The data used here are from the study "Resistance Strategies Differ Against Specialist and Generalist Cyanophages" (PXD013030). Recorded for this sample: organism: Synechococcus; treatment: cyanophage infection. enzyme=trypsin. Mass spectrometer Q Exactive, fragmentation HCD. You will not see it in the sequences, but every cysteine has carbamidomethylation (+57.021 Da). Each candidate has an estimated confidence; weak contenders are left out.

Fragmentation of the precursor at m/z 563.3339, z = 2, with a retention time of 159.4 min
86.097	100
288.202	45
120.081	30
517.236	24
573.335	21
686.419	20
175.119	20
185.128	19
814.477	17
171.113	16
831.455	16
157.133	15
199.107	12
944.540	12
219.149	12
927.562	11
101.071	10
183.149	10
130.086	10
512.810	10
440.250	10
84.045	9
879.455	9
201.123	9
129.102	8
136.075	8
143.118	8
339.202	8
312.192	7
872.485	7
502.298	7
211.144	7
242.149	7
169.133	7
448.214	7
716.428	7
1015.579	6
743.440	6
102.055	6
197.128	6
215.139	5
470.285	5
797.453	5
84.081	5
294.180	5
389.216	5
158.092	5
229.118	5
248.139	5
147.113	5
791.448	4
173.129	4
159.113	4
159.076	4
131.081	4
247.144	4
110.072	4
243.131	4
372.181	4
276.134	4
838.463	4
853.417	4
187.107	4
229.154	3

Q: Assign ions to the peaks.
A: {"175.119": "y1+", "288.202": "y2+", "573.335": "y5+", "686.419": "y6+", "814.477": "y7+", "927.562": "y8+", "512.810": "y9++", "199.107": "b2+", "312.192": "b3+", "440.250": "b4+", "838.463": "b8+", "158.092": "y1-NH3+", "797.453": "y7-NH3+", "294.180": "b3-H2O+", "171.113": "a2+", "183.149": "PL-CO internal", "201.123": "LD-CO internal", "211.144": "PL internal", "229.118": "LD internal", "242.149": "LQ internal", "339.202": "PLQ internal", "84.045": "immonium Q-NH3", "86.097": "immonium L/I", "101.071": "immonium Q"}

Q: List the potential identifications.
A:
1) TPLQLGLDLR (prob. 0.99)

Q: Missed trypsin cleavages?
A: Zero missed sites.